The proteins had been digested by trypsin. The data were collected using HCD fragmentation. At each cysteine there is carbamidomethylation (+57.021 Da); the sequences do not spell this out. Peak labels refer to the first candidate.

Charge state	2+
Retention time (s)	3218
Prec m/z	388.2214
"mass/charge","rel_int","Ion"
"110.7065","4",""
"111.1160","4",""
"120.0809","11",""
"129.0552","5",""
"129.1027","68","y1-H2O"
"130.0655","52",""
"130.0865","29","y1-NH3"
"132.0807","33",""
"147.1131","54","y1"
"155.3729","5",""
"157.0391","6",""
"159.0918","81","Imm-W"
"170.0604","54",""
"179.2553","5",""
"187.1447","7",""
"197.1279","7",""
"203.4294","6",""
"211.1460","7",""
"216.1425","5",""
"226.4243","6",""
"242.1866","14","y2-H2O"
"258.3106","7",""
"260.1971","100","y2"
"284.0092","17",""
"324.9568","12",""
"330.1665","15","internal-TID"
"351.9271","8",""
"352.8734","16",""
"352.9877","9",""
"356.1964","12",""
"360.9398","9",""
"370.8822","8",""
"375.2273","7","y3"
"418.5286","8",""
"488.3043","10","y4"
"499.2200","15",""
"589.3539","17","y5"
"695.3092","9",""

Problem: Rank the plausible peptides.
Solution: WTIDLK (prob. 0.99)

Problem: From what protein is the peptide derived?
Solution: Peroxisomal multifunctional enzyme type 2 (HSD17B4, P51659), residues 664 to 669 (not unique: other genes encoding it, 1).

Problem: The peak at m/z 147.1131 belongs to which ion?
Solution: m/z 147.1131 represents y1, namely the last residue (K), charge 1+.

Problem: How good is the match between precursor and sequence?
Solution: m/z (calc) = 388.2211; error = +0.8 ppm.